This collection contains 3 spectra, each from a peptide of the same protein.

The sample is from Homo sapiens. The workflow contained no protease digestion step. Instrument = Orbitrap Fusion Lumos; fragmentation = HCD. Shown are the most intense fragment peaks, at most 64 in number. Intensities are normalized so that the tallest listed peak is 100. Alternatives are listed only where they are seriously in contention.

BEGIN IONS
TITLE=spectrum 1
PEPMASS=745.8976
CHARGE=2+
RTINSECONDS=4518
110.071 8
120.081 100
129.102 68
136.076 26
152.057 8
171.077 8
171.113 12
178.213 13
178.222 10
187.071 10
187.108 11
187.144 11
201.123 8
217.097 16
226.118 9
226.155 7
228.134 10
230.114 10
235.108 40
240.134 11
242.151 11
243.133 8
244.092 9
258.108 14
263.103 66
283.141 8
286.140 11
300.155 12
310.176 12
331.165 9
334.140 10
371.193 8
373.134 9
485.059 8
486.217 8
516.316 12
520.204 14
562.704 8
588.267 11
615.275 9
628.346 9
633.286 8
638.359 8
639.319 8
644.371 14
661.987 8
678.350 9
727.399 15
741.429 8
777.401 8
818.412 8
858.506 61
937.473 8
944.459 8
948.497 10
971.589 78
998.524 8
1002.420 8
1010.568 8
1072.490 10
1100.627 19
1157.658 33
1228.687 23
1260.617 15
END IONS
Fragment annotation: {"516.316": "y4", "644.371": "y5 +Q", "858.506": "y7 +IT", "971.589": "y8 +L", "1100.627": "y9 +E", "1157.658": "y10 +G", "1228.687": "y11 +A", "263.103": "b2 +FD", "334.140": "b3 +A", "520.204": "b5 +GE", "633.286": "b6 +L", "1260.617": "b11", "727.399": "y6-H2O", "615.275": "b6-H2O", "678.350": "b12-H2O++", "235.108": "a2", "187.071": "int DA", "230.114": "int TQ", "243.133": "int EL", "244.092": "int DAG", "258.108": "int AGE", "300.155": "int GEL", "371.193": "int AGEL", "373.134": "int DAGE", "120.081": "imm. F"}
Likeliest peptide: FDAGELITQRELV, probability 0.99

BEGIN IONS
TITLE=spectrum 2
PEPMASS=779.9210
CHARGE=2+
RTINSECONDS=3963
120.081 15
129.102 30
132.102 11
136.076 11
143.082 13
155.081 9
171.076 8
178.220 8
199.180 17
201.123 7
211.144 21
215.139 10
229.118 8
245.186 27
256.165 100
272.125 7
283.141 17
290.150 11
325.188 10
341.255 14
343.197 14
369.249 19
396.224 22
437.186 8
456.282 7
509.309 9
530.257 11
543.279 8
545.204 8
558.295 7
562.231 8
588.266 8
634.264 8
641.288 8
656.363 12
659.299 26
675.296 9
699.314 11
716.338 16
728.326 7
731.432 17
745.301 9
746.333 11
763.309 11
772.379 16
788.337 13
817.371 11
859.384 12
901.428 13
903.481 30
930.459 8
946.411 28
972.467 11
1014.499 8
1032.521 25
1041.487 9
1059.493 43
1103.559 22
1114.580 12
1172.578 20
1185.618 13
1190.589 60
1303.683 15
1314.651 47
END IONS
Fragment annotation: {"132.102": "y1 +I", "245.186": "y2 +L", "731.432": "y7", "903.481": "y9 +GD", "1032.521": "y10 +E", "1103.559": "y11 +A", "1190.589": "y12 +S", "1303.683": "y13 +I", "143.082": "b2 +AA", "256.165": "b3 +I", "369.249": "b4 +I", "456.282": "b5 +S", "656.363": "b7 +AE", "1114.580": "b12", "1185.618": "b13 +A", "1314.651": "b14 +E", "543.279": "y11-H2O++", "1172.578": "y12-H2O", "509.309": "b6-H2O", "341.255": "a4", "201.123": "int IS", "272.125": "int AAE"}
Likeliest peptide: AAIISAEGDSKAAELI, probability 0.99

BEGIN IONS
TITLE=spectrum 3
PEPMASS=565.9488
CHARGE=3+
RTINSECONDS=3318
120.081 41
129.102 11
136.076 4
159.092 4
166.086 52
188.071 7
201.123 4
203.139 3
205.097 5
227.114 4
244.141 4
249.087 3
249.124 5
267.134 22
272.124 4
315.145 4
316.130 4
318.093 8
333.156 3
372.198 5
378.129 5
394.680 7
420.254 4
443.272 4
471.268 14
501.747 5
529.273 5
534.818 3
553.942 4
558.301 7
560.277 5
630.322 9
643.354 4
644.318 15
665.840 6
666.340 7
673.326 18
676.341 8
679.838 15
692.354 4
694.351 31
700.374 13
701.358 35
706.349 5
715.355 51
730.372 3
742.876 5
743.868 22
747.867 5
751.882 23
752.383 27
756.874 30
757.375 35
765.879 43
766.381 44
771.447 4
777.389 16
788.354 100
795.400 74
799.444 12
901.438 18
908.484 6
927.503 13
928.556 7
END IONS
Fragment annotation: {"166.086": "y1 +F", "267.134": "y2 +T", "694.351": "y6", "795.400": "y7 +T", "908.484": "y8 +L", "244.141": "b2 +SR", "372.198": "b3 +Q", "471.268": "b4 +V", "558.301": "b5 +S", "673.326": "b6 +D", "788.354": "b7 +D", "394.680": "b7++", "901.438": "b8 +L", "501.747": "b9++ +T", "644.318": "b11++ +ER", "679.838": "b12++ +A", "715.355": "b13++ +A", "765.879": "b14++ +T", "249.124": "y2-H2O", "676.341": "y6-H2O", "777.389": "y7-H2O", "227.114": "b2-NH3", "706.349": "b13-H2O++", "756.874": "b14-H2O++", "443.272": "a4", "560.277": "prec-NH3+++", "318.093": "int SDD", "120.081": "imm. F", "757.375": "b14-H2O++ isotope", "766.381": "b14++ isotope"}
Likeliest peptide: SRQVSDDLTERAATF, probability 0.99

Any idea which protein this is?
Prohibitin 1 (PHB1, P35232).

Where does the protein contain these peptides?
FDAGELITQRELV (134-146), SRQVSDDLTERAATF (147-161), AAIISAEGDSKAAELI (209-224).

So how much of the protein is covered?
A total of 44 of 272 residues (16%).